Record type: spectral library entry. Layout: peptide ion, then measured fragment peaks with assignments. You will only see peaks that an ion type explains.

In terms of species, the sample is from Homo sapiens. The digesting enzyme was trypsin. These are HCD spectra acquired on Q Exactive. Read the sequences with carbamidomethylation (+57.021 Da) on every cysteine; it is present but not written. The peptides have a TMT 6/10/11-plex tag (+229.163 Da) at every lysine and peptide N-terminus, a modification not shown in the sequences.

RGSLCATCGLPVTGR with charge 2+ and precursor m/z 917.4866
    112.087|5 = imm. R-17
    158.092|10 = y1-17
    169.134|9 = int(PV-28)
    175.119|21 = y1
    197.128|9 = int(PV)
    215.114|4 = y2-17
    230.170|18 = tag ion
    232.140|9 = y2
    298.176|8 = int(PVT)
    316.162|11 = y3-17
    333.188|6 = y3
    386.273|10 = b1
    512.283|11 = y5-17
    513.299|5 = b3-17
    529.310|24 = y5
    568.282|9 = b8^2
    596.793|29 = b9^2
    626.384|5 = b4-17
    653.336|26 = b10^2
    699.416|9 = y7
    701.862|4 = b11^2
    751.396|6 = b12^2
    786.415|7 = b5-17
    846.484|4 = a6
    857.454|7 = b6-17
    859.447|6 = y8
    874.483|18 = b6
    908.482|16 = precursor-18^2
    908.973|100 = precursor-17^2
    960.493|6 = y9
    1031.529|6 = y10
    1118.531|4 = b8-17
    1164.586|5 = a9
    1175.554|14 = b9-17
    1191.561|5 = y11
    1192.579|19 = b9
    1277.668|42 = a10
    1288.636|11 = b10-17
    1304.649|4 = y12
    1305.662|17 = b10
    1391.688|6 = y13
    1448.702|18 = y14
P(correct): 0.99